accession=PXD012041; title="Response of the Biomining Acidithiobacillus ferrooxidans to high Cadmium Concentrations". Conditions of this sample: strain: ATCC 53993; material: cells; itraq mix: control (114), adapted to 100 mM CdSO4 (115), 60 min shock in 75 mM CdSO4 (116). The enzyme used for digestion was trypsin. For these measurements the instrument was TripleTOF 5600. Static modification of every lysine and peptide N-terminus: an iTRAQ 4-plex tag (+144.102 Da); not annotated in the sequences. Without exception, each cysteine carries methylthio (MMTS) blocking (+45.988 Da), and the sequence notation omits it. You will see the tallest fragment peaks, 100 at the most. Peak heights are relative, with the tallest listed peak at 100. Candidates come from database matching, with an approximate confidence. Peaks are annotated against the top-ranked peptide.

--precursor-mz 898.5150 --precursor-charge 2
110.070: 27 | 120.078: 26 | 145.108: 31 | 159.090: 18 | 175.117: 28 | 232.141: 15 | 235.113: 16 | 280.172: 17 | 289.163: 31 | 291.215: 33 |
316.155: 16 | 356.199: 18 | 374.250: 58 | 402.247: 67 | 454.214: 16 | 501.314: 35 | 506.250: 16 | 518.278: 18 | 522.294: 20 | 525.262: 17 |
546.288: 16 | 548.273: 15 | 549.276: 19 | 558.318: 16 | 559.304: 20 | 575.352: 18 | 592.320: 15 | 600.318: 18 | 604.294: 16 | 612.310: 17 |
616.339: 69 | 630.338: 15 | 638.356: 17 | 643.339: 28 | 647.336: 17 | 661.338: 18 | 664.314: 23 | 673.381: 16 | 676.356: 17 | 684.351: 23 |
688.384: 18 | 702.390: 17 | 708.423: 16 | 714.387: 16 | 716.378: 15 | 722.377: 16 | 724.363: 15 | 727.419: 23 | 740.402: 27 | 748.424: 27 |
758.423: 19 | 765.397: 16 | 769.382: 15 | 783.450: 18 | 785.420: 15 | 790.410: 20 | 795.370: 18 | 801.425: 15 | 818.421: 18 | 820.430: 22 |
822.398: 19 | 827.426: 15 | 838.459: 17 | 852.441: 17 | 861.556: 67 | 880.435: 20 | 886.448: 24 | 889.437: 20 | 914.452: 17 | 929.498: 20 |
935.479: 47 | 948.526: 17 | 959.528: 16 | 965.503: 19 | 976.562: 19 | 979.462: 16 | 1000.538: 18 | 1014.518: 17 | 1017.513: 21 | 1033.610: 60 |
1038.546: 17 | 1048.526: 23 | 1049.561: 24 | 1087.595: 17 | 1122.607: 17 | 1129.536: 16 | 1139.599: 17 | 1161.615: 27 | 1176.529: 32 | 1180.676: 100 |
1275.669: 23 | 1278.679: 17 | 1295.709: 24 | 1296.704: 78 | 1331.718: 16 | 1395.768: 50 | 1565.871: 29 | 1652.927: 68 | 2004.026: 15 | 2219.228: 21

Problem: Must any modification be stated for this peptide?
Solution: No, none.

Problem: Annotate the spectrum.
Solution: 175.117 -> y1 +R, 522.294 -> y4 +YAL, 861.556 -> y7 +LLL, 1033.610 -> y9 +GD, 1180.676 -> y10 +F, 1295.709 -> y11 +D, 232.141 -> b1 +S, 289.163 -> b2 +G, 402.247 -> b3 +L, 501.314 -> b4 +V, 616.339 -> b5 +D, 820.430 -> b7 +FG, 1048.526 -> b9 +DL, 1161.615 -> b10 +L, 1278.679 -> y11-NH3, 374.250 -> a3, 120.078 -> imm F, 145.108 -> intact tag

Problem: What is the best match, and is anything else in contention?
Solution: SGLVDFGDLLLYALR [confident]

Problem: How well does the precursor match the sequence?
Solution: Using the theoretical m/z of 898.5074, one obtains an error of +8.5 ppm.

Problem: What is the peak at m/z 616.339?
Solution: For m/z 616.339, the assignment is b5: the first 5 residues (SGLVD), charge 1+.